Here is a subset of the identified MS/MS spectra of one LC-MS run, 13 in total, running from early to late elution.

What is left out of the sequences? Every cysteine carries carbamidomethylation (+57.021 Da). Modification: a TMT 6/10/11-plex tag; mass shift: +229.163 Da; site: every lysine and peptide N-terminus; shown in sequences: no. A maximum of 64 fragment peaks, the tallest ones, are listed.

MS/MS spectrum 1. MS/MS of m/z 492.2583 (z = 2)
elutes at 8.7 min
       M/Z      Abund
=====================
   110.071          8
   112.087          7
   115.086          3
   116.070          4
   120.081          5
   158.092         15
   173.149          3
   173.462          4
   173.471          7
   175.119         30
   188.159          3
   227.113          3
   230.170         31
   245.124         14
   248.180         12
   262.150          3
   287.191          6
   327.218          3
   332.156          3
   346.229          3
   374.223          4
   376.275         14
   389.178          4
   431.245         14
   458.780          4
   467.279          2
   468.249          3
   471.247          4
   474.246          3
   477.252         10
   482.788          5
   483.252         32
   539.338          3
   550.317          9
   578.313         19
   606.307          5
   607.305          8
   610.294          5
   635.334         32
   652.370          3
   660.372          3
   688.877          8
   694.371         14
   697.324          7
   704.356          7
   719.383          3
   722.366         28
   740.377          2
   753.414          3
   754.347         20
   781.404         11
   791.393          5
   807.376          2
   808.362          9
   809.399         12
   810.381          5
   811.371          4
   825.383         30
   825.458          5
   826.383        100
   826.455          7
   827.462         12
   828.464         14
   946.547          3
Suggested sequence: GSGFGSSR 99%
Labelled peaks:
175.119: y1
262.150: y2
610.294: y6
697.324: y7
287.191: b1
374.223: b2
431.245: b3
578.313: b4
635.334: b5
722.366: b6
809.399: b7
158.092: y1-NH3
245.124: y2-NH3
332.156: y3-NH3
389.178: y4-NH3
704.356: b6-H2O
791.393: b7-H2O
346.229: a2
550.317: a4
694.371: a6
781.404: a7
483.252: prec-H2O^2
112.087: immonium R-NH3
120.081: immonium F
230.170: cleaved tag

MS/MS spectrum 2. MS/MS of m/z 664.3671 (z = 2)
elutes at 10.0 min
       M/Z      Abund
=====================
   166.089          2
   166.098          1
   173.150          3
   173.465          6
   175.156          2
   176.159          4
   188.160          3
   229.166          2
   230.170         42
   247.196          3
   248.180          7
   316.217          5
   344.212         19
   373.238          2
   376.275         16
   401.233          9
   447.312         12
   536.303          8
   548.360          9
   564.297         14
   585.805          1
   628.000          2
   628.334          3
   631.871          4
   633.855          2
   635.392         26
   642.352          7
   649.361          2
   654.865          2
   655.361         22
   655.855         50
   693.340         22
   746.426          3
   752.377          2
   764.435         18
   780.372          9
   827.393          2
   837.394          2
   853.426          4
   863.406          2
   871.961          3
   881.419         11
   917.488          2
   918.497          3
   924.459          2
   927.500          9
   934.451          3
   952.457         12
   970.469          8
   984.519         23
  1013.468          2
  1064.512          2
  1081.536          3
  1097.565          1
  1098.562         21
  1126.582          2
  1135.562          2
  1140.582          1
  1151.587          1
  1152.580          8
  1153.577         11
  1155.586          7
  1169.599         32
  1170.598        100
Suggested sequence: NGYESTAK 99%
Labelled peaks:
376.275: y1
447.312: y2
548.360: y3
635.392: y4
764.435: y5
927.500: y6
984.519: y7
344.212: b1
401.233: b2
564.297: b3
693.340: b4
780.372: b5
881.419: b6
952.457: b7
746.426: y5-H2O
863.406: b6-H2O
934.451: b7-H2O
316.217: a1
373.238: a2
536.303: a3
752.377: a5
853.426: a6
924.459: a7
655.361: prec-H2O^2
655.855: prec-NH3^2
230.170: cleaved tag

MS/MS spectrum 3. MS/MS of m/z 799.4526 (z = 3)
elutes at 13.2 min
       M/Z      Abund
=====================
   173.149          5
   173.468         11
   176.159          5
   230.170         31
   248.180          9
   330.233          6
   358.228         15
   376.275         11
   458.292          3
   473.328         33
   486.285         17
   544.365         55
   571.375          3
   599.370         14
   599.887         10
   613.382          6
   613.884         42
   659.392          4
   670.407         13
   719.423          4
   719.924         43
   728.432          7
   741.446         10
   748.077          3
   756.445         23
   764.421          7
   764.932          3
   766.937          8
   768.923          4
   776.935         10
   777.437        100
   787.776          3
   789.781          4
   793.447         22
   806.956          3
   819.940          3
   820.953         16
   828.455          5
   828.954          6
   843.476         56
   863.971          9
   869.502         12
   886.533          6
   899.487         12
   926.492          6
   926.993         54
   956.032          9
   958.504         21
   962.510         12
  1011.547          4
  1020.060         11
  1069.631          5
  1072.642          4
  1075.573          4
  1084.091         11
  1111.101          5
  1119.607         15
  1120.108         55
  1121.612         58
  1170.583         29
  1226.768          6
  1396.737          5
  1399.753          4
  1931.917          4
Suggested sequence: QQLAAQKPDDSPDAPK 99%
Labelled peaks:
376.275: y1
473.328: y2
544.365: y3
659.392: y4
756.445: y5
843.476: y6
958.504: y7
1170.583: y9
764.421: y10^2
828.455: y11^2
863.971: y12^2
899.487: y13^2
956.032: y14^2
1020.060: y15^2
358.228: b1
486.285: b2
599.370: b3
670.407: b4
741.446: b5
869.502: b6
1226.768: b7
613.884: b7^2
719.924: b9^2
777.437: b10^2
820.953: b11^2
926.993: b13^2
962.510: b14^2
819.940: y11-NH3^2
1011.547: y15-NH3^2
768.923: b10-NH3^2
330.233: a1
458.292: a2
571.375: a3
793.447: prec-H2O^3
230.170: cleaved tag
828.954: y11^2 iso1

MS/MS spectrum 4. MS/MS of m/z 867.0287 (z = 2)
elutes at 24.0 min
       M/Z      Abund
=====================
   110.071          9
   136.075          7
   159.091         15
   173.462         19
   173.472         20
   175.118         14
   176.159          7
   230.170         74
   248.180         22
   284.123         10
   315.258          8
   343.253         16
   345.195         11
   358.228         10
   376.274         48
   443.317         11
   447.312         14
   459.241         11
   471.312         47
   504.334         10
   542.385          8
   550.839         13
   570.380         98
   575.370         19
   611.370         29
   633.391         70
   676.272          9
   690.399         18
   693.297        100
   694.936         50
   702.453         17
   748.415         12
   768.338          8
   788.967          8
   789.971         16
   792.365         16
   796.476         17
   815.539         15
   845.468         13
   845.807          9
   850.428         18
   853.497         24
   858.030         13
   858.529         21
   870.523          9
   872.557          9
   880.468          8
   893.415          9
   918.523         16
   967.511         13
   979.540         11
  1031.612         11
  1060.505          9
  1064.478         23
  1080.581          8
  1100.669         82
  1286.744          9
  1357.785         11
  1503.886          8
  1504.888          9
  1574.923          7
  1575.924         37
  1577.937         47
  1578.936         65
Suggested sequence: DKLGLDWAK 99%
Labelled peaks:
376.274: y1
447.312: y2
633.391: y3
748.415: y4
918.523: y6
1031.612: y7
694.936: y8^2
345.195: b1
702.453: b2
815.539: b3
872.557: b4
1100.669: b6
550.839: b6^2
1286.744: b7
1357.785: b8
858.030: prec-H2O^2
159.091: immonium W
230.170: cleaved tag
858.529: prec-H2O^2 iso1

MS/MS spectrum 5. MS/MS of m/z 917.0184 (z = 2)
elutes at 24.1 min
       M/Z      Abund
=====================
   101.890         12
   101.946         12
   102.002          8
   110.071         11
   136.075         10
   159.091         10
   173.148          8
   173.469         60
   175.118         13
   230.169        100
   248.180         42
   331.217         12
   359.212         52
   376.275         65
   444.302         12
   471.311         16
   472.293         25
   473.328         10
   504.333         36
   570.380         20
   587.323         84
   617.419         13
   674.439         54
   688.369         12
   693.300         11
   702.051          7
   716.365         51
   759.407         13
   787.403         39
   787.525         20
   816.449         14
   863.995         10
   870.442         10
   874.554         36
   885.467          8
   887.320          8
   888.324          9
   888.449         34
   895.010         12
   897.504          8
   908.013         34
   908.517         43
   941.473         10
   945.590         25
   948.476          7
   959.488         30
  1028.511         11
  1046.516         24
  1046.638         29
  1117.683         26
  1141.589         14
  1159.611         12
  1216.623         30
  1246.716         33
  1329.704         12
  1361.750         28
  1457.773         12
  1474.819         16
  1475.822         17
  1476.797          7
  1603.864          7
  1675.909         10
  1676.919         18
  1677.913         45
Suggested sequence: EIDEATASLGLQK 99%
Labelled peaks:
376.275: y1
504.333: y2
617.419: y3
674.439: y4
787.525: y5
874.554: y6
945.590: y7
1046.638: y8
1117.683: y9
1246.716: y10
1361.750: y11
1474.819: y12
359.212: b1
472.293: b2
587.323: b3
716.365: b4
787.403: b5
888.449: b6
959.488: b7
1046.516: b8
1159.611: b9
1216.623: b10
1329.704: b11
1457.773: b12
870.442: b6-H2O
941.473: b7-H2O
1028.511: b8-H2O
1141.589: b9-H2O
331.217: a1
444.302: a2
688.369: a4
759.407: a5
908.013: prec-H2O^2
230.169: cleaved tag
908.517: prec-H2O^2 iso1
1475.822: y12 iso1

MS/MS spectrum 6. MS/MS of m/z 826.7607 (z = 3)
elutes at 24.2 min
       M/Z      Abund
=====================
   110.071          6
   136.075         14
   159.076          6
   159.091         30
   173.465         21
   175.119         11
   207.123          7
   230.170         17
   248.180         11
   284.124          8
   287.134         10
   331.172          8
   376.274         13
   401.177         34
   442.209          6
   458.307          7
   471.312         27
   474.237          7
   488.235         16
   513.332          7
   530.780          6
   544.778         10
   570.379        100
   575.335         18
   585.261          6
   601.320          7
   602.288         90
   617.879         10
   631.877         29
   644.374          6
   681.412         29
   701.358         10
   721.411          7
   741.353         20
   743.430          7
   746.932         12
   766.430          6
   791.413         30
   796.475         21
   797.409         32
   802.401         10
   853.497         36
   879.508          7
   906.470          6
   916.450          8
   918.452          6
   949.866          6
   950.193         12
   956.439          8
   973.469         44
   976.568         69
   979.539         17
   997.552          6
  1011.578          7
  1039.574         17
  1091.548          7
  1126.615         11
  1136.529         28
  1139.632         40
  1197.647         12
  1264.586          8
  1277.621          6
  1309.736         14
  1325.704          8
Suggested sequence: GMGHEPHLLWNAFDMHK 90%
Labelled peaks:
376.274: y1
513.332: y2
644.374: y3
906.470: y5
1091.548: y7
1277.621: y8
741.353: b5
488.235: b7^2
544.778: b8^2
601.320: b9^2
110.071: immonium H
159.091: immonium W
230.170: cleaved tag

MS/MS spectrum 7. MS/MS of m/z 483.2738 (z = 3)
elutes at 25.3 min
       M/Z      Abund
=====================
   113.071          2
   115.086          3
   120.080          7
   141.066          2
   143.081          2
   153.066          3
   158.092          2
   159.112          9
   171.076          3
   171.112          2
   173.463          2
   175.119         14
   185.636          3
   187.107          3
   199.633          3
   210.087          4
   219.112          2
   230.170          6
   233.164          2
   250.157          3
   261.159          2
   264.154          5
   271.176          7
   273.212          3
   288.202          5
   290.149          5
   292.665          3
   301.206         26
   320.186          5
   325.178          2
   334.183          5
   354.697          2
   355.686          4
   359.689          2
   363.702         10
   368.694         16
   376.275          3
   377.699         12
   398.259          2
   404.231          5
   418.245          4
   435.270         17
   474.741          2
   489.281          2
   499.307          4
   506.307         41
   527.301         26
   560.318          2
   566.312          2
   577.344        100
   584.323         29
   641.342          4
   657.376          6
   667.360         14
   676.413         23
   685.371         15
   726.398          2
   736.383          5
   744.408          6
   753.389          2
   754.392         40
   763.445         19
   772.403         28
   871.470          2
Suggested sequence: APEGTSVAAFLR 99%
Labelled peaks:
175.119: y1
288.202: y2
435.270: y3
506.307: y4
577.344: y5
676.413: y6
763.445: y7
301.206: b1
398.259: b2
527.301: b3
584.323: b4
685.371: b5
772.403: b6
871.470: b7
158.092: y1-NH3
271.176: y2-NH3
418.245: y3-NH3
489.281: y4-NH3
560.318: y5-NH3
566.312: b4-H2O
667.360: b5-H2O
754.392: b6-H2O
273.212: a1
499.307: a3
657.376: a5
744.408: a6
115.086: internal AA-CO
143.081: internal AA
159.112: internal SV-CO
171.112: internal VA
187.107: internal SV
219.112: internal AF
233.164: internal FL-CO
261.159: internal FL
290.149: internal AAF
120.080: immonium F
230.170: cleaved tag

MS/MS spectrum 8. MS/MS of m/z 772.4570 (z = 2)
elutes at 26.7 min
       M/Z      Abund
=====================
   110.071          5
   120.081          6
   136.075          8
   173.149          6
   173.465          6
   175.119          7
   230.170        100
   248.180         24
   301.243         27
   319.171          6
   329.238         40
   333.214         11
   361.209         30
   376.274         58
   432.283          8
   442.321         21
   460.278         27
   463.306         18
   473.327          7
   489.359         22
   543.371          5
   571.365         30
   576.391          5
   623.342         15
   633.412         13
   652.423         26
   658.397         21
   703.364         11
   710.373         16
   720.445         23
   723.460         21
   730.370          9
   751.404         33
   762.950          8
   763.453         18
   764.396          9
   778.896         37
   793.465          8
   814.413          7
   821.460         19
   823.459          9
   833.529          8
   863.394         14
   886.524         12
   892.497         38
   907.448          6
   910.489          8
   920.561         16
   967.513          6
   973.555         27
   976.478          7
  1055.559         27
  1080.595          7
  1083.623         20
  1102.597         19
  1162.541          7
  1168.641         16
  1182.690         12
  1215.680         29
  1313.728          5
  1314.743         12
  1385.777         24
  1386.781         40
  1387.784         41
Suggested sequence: VLESYAYIK 99%
Labelled peaks:
376.274: y1
489.359: y2
652.423: y3
723.460: y4
886.524: y5
973.555: y6
1102.597: y7
1215.680: y8
329.238: b1
442.321: b2
571.365: b3
658.397: b4
821.460: b5
892.497: b6
1055.559: b7
1168.641: b8
301.243: a1
543.371: a3
793.465: a5
763.453: prec-H2O^2
136.075: immonium Y
230.170: cleaved tag

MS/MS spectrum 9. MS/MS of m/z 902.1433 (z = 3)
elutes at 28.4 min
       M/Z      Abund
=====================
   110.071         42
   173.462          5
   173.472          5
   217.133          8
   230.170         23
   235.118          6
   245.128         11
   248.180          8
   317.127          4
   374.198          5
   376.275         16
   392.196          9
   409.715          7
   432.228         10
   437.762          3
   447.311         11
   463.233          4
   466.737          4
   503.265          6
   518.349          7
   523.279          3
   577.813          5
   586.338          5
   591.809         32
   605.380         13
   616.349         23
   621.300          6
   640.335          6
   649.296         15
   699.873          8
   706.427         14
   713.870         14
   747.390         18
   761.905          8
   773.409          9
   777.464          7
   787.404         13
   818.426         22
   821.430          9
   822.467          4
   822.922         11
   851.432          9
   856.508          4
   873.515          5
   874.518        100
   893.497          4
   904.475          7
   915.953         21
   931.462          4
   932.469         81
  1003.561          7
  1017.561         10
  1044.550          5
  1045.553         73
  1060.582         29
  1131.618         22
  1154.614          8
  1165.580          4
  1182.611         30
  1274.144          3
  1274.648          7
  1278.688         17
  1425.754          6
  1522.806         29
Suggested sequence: SDAIMANIHPFFAGEPATSAAK 99%
Labelled peaks:
376.275: y1
447.311: y2
518.349: y3
605.380: y4
706.427: y5
777.464: y6
874.518: y7
437.762: y7^2
1003.561: y8
1060.582: y9
1131.618: y10
1278.688: y11
1425.754: y12
1522.806: y13
761.905: y13^2
432.228: b2
503.265: b3
616.349: b4
747.390: b5
818.426: b6
932.469: b7
1045.553: b8
1182.611: b9
591.809: b9^2
640.335: b10^2
713.870: b11^2
787.404: b12^2
822.922: b13^2
851.432: b14^2
915.953: b15^2
856.508: y7-H2O
821.430: y14-H2O^2
1165.580: b9-NH3
904.475: a7
1017.561: a8
1154.614: a9
217.133: internal PF-CO
235.118: internal HP
245.128: internal PF
317.127: internal MAN
392.196: internal PFF
463.233: internal PFFA
649.296: internal PFFAGE
110.071: immonium H
230.170: cleaved tag

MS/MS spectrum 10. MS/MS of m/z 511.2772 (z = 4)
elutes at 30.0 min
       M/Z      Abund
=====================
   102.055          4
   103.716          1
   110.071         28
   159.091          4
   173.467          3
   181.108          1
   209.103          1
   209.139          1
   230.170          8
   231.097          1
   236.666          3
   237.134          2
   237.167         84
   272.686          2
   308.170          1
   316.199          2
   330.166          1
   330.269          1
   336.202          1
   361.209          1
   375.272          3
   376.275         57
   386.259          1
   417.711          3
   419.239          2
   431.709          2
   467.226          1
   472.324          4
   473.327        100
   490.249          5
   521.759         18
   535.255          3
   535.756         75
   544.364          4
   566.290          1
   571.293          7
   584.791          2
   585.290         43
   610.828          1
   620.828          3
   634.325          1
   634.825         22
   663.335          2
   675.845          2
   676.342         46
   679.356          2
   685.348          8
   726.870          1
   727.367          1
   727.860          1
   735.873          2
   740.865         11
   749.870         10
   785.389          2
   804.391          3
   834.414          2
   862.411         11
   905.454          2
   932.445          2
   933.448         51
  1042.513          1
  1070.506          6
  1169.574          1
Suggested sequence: MEWWAHVVTEAPK 99%
Labelled peaks:
376.275: y1
473.327: y2
237.167: y2^2
544.364: y3
272.686: y3^2
361.209: b1
490.249: b2
862.411: b4
933.448: b5
1070.506: b6
535.756: b6^2
1169.574: b7
585.290: b7^2
634.825: b8^2
685.348: b9^2
749.870: b10^2
785.389: b11^2
740.865: b10-H2O^2
834.414: a4
905.454: a5
1042.513: a6
181.108: internal AH-CO
209.103: internal AH
209.139: internal HV-CO
231.097: internal TE
237.134: internal HV
308.170: internal AHV
330.166: internal VTE
336.202: internal HVV
102.055: immonium E
110.071: immonium H
159.091: immonium W
230.170: cleaved tag

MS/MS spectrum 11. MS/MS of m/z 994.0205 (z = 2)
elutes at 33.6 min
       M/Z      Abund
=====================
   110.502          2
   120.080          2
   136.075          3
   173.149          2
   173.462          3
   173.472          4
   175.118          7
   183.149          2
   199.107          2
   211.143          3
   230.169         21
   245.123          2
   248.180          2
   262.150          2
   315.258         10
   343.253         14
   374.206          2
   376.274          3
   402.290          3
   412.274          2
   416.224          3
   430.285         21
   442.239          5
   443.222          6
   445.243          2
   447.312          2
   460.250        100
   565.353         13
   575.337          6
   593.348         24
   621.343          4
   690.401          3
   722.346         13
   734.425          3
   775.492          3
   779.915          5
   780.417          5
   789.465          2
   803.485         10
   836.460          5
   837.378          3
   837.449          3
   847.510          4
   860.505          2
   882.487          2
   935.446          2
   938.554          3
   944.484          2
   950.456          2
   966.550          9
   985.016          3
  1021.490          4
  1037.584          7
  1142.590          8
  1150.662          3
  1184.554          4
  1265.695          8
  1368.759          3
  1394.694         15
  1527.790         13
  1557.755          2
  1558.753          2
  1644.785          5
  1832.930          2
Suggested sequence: LSYPLYALDFDPTSR 99%
Labelled peaks:
175.118: y1
262.150: y2
460.250: y4
722.346: y6
837.378: y7
950.456: y8
1021.490: y9
1184.554: y10
1394.694: y12
1557.755: y13
1644.785: y14
343.253: b1
430.285: b2
593.348: b3
690.401: b4
803.485: b5
966.550: b6
1037.584: b7
1150.662: b8
1265.695: b9
1527.790: b11
245.123: y2-NH3
442.239: y4-H2O
443.222: y4-NH3
412.274: b2-H2O
575.337: b3-H2O
315.258: a1
402.290: a2
565.353: a3
775.492: a5
938.554: a6
985.016: prec-H2O^2
183.149: internal PL-CO
199.107: internal PT
211.143: internal PL
374.206: internal YPL
445.243: internal PLYA
120.080: immonium F
136.075: immonium Y
230.169: cleaved tag
1558.753: y13 iso1

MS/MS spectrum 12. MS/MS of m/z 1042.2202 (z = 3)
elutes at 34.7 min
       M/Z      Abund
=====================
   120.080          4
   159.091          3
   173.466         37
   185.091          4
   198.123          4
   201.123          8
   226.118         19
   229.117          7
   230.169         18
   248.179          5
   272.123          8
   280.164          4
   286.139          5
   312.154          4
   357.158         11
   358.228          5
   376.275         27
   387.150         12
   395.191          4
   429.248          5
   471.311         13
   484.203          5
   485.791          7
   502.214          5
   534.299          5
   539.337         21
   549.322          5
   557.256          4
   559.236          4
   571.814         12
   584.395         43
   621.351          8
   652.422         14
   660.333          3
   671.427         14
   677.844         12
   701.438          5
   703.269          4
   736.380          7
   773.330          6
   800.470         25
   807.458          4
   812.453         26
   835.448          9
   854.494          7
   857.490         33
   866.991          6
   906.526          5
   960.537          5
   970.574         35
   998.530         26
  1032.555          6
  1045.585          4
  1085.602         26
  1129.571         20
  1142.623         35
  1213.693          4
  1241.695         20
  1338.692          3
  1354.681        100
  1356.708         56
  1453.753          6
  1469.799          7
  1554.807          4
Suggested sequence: QIISEGLDGVDITTVPQMWCLYK 99%
Labelled peaks:
376.275: y1
539.337: y2
652.422: y3
812.453: y4
998.530: y5
1129.571: y6
1354.681: y8
677.844: y8^2
1453.753: y9
1554.807: y10
358.228: b1
471.311: b2
584.395: b3
671.427: b4
800.470: b5
857.490: b6
970.574: b7
1085.602: b8
1142.623: b9
1241.695: b10
1356.708: b11
1469.799: b12
1213.693: a10
198.123: internal PQ-CO
201.123: internal IS
226.118: internal PQ
229.117: internal LD
272.123: internal DGV
286.139: internal GLD
357.158: internal PQM
387.150: internal DGVD
703.269: internal PQMWC
159.091: immonium W
230.169: cleaved tag

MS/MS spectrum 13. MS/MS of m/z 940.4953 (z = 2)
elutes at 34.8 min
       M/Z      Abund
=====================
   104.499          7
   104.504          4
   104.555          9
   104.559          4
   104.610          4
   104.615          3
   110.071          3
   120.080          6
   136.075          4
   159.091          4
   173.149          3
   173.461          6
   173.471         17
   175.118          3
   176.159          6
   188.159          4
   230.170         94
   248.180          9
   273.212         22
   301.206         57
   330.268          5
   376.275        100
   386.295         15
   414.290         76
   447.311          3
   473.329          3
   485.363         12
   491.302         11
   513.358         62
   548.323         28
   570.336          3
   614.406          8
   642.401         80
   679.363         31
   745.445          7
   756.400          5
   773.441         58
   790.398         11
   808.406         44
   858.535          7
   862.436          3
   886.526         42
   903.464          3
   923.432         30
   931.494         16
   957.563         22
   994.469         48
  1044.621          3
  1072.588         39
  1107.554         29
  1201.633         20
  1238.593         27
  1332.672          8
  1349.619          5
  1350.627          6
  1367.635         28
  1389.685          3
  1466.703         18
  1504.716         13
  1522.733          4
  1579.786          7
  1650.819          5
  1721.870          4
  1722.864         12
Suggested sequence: ALVEMLADEMGDK 99%
Labelled peaks:
376.275: y1
491.302: y2
548.323: y3
679.363: y4
808.406: y5
923.432: y6
994.469: y7
1107.554: y8
1238.593: y9
1367.635: y10
1466.703: y11
1579.786: y12
790.398: y12^2
301.206: b1
414.290: b2
513.358: b3
642.401: b4
773.441: b5
886.526: b6
957.563: b7
1072.588: b8
1201.633: b9
1332.672: b10
1389.685: b11
1504.716: b12
1349.619: y10-H2O
273.212: a1
386.295: a2
485.363: a3
614.406: a4
745.445: a5
858.535: a6
931.494: prec-H2O^2
230.170: cleaved tag
1350.627: y10-H2O iso1

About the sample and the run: The sample was prepared from Thermochaetoides thermophila. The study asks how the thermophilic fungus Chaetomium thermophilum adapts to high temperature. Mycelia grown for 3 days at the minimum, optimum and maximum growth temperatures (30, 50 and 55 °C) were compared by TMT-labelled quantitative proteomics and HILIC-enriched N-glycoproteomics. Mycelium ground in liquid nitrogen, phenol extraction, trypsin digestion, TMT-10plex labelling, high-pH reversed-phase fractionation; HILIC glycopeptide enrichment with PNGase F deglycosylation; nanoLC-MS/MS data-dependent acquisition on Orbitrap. The sample: strain: CGMCC 3.17990; material: mycelium; medium: CCM medium; time: 3 days growth; temperature: 30, 50 and 55 °C mixed in one TMT set; fraction: 13. Digestion of the proteins employed trypsin. Measured on Q Exactive Plus (HCD).